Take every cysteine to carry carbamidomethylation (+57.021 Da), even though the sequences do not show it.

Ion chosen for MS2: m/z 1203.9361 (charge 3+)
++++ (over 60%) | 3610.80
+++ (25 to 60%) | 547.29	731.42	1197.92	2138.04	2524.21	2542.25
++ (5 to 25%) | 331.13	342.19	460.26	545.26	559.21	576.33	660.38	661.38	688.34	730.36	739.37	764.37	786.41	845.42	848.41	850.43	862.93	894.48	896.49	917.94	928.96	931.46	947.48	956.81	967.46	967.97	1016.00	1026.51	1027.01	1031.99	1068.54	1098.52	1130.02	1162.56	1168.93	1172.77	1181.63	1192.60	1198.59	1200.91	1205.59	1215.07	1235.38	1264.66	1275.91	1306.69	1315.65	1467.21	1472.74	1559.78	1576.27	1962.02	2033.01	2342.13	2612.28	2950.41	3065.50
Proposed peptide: ESEGGLFKPTDTLTLTCTVSGFSLSSYTVAWVR [very likely]
Mods: only the fixed ones
Chemical formula: C161H249N39O53S
Precursor mass error: +4.3 ppm
Intensity explained: 44%
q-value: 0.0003
Stretches of unproven order: E1-K8, P9-L13, T14-V19, G21-F22, T28-A30, W31-R33
Labelled peaks: 460.26 = y3; 688.34 = b13 2+; 730.36 = b14-NH3 2+; 731.42 = y6; 786.41 = b15-H2O 2+; 848.41 = b8; 894.48 = y7; 967.46 = b18-H2O 2+; 967.97 = b18-NH3 2+; 1068.54 = y9; 1162.56 = b22-H2O 2+; 1181.63 = y10; 1197.92 = prec-H2O 3+; 1215.07 = b23 2+; 1472.74 = y13; 1559.78 = y14; 2033.01 = b19-H2O; 2138.04 = b20; 2342.13 = b22; 2524.21 = b24-H2O; 2542.25 = b24; 2612.28 = b25-NH3

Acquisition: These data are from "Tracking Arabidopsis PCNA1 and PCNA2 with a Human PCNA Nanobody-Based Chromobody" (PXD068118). The sample comes from Arabidopsis thaliana. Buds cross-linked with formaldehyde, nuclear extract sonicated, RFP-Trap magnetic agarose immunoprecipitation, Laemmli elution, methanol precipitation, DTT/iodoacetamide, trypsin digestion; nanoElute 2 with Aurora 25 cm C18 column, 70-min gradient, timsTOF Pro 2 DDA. The protease used was trypsin. Analysis was carried out on timsTOF Pro 2.